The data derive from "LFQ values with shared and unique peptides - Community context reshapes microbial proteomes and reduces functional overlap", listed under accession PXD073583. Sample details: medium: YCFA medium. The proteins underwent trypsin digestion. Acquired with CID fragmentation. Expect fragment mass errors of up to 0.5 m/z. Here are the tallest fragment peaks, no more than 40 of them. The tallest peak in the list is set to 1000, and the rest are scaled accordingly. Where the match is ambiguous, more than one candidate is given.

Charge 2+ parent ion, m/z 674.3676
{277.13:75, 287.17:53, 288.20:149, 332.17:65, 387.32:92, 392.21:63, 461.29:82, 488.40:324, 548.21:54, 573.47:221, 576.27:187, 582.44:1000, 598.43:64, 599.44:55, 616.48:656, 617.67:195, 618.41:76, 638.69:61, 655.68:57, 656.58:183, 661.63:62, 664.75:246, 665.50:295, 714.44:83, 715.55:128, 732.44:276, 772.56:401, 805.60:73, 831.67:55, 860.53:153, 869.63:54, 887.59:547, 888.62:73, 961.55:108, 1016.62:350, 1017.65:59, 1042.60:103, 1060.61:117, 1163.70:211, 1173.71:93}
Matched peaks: 288.20 -> y2 +LR, 387.32 -> y3 +V, 488.40 -> y4 +T, 616.48 -> y5 +Q, 715.55 -> y6 +V, 772.56 -> y7 +G, 887.59 -> y8 +D, 1016.62 -> y9 +E, 1163.70 -> y10 +F, 582.44 -> y10++, 332.17 -> b3 +ALF, 461.29 -> b4 +E, 576.27 -> b5 +D, 732.44 -> b7 +GV, 860.53 -> b8 +Q, 961.55 -> b9 +T, 1060.61 -> b10 +V, 1173.71 -> b11 +L, 598.43 -> y5-H2O, 869.63 -> y8-H2O, 573.47 -> y10-H2O++, 714.44 -> b7-H2O, 1042.60 -> b10-H2O, 548.21 -> a5, 665.50 -> precursor-H2O++, 617.67 -> y5 iso1, 888.62 -> y8 iso1, 1017.65 -> y9 iso1
Assignment: ALFEDGVQTVLR, probability 0.99
Error: +0.9 ppm; Bond coverage: 10 of 11; Observed mass: 1346.721 Da; Order taken from the database: A1-L2